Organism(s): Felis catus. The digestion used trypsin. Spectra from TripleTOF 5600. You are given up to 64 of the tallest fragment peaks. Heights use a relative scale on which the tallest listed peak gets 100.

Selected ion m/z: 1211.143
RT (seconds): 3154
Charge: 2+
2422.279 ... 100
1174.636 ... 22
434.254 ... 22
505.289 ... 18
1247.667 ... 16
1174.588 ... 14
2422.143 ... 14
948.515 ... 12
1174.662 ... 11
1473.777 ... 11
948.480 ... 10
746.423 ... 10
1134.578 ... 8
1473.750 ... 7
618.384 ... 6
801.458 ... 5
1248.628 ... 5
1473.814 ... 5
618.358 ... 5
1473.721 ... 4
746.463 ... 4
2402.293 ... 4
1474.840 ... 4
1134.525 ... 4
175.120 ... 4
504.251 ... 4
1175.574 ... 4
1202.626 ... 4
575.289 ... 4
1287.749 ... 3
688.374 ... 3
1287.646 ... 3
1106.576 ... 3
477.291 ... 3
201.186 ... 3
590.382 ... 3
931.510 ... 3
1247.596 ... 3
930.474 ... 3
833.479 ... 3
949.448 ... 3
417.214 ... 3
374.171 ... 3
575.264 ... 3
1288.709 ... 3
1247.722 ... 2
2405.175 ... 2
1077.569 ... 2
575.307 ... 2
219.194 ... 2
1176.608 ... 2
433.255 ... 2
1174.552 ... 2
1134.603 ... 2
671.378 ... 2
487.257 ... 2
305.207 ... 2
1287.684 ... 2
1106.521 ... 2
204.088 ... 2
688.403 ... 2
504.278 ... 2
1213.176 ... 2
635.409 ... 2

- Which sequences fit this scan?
  [+304.2054]-EALQSDWLPFELLASGGQR
Estimated confidence: probable
Other candidates: none

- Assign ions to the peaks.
  y1 at 175.120; y4 at 417.214; y5 at 504.251; y6 at 575.289; y7 at 688.374; y8 at 801.458; y10 at 1077.569; y11 at 1174.636; y12 at 1287.684; y13 at 1473.777; b1 at 434.254; b2 at 505.289; b3 at 618.384; b4 at 746.423; b5 at 833.479; b6 at 948.480; b7 at 1134.578; b8 at 1247.667; b6-H2O at 930.474; a2 at 477.291; a3 at 590.382; a7 at 1106.576; precursor-NH3++ at 1202.626; int PFE at 374.171; int LPFE at 487.257; int PFELLA at 671.378